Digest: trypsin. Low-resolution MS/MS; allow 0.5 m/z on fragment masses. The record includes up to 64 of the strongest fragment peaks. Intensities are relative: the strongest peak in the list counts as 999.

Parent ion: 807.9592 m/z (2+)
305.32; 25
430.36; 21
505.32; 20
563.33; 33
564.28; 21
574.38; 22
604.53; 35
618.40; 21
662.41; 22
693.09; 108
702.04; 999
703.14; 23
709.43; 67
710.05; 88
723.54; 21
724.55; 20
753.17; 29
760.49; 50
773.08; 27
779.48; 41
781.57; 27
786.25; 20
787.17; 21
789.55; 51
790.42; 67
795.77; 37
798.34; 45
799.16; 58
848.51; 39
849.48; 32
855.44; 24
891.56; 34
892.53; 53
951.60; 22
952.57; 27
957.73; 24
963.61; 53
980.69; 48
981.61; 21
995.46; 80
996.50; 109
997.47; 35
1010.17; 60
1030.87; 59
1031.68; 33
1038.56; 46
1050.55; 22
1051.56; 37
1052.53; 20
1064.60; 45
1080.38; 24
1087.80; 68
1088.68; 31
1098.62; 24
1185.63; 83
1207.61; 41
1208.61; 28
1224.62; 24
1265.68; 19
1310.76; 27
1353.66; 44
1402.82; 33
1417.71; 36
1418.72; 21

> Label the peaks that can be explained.
305.32 -> y3 +TGK, 779.48 -> y7, 892.53 -> y8 +L, 963.61 -> y9 +A, 1064.60 -> y10 +T, 1402.82 -> y13 +PLQ, 702.04 -> y13++, 723.54 -> b7, 951.60 -> b9 +LD, 1098.62 -> b10 +M[Oxidation], 1310.76 -> b12 +VL, 693.09 -> y13-H2O++

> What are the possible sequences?
1) LVPLQTALDM[Oxidation]VLTGK (confidence 99%)

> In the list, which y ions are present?
y3, y7, y8, y9, y10 and y13.

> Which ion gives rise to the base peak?
m/z 702.04 represents y13++, namely the last 13 residues (PLQTALDMVLTGK), charge 2+.

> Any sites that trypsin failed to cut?
Zero missed sites.

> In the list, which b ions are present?
b7, b9, b10 and b12.